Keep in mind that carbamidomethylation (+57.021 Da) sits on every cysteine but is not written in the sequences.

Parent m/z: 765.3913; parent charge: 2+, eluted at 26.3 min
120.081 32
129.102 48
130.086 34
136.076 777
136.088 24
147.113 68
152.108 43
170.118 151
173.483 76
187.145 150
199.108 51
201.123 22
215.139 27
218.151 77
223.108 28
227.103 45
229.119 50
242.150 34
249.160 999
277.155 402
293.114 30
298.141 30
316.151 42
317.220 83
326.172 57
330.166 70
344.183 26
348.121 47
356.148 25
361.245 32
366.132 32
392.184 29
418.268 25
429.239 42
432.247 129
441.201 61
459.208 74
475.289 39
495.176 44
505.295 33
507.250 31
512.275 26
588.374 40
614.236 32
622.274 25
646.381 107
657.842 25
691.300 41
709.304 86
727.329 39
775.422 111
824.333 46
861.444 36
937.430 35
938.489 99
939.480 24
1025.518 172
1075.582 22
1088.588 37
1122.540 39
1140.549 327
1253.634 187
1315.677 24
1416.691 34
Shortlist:
#1 LYIDSYEK(+86.04)DVAK	90%
Chemical formula: C70H108N14O24
Theoretical neutral mass: 1528.7661 Da
Precursor mass error: +1.3 ppm
Cleavages seen: 11 of 11
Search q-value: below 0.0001
Protein match: Phosphoglucomutase-1 (Pgm1, Q9D0F9)
Protein positions: 516-527
Precursor neutral mass: 1528.768 Da
Annotation:
120.081 32 unknown
129.102 48 y1-H2O
130.086 34 y1-NH3
136.076 777 immonium Y
136.088 24 unknown
147.113 68 y1
152.108 43 unknown
170.118 151 unknown
173.483 76 unknown
187.145 150 unknown
199.108 51 unknown
201.123 22 y2-NH3
215.139 27 unknown
218.151 77 y2
223.108 28 unknown
227.103 45 unknown
229.119 50 internal-ID
242.150 34 unknown
249.160 999 a2
277.155 402 b2
293.114 30 internal-YE
298.141 30 internal-IDS-H2O
316.151 42 internal-IDS
317.220 83 y3
326.172 57 internal-EK(+86.04)-H2O
330.166 70 internal-K(+86.04)D
344.183 26 internal-EK(+86.04)
348.121 47 internal-DSY-H2O
356.148 25 unknown
361.245 32 unknown
366.132 32 internal-DSY
392.184 29 internal-YID
418.268 25 unknown
429.239 42 internal-K(+86.04)DV
432.247 129 y4
441.201 61 internal-EK(+86.04)D-H2O
459.208 74 internal-EK(+86.04)D
475.289 39 unknown
495.176 44 internal-DSYE
505.295 33 unknown
507.250 31 internal-YEK(+86.04)
512.275 26 unknown
588.374 40 unknown
614.236 32 unknown
622.274 25 internal-YEK(+86.04)D
646.381 107 y5
657.842 25 unknown
691.300 41 unknown
709.304 86 unknown
727.329 39 unknown
775.422 111 y6
824.333 46 unknown
861.444 36 unknown
937.430 35 unknown
938.489 99 y7
939.480 24 unknown
1025.518 172 y8
1075.582 22 unknown
1088.588 37 unknown
1122.540 39 y9-H2O
1140.549 327 y9
1253.634 187 y10
1315.677 24 unknown
1416.691 34 y11

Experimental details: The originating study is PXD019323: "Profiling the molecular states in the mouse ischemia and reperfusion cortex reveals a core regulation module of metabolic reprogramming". Sampled organism(s): Mus musculus. The digest was prepared with trypsin. The instrument in this experiment was Q Exactive Plus; ions were fragmented by HCD.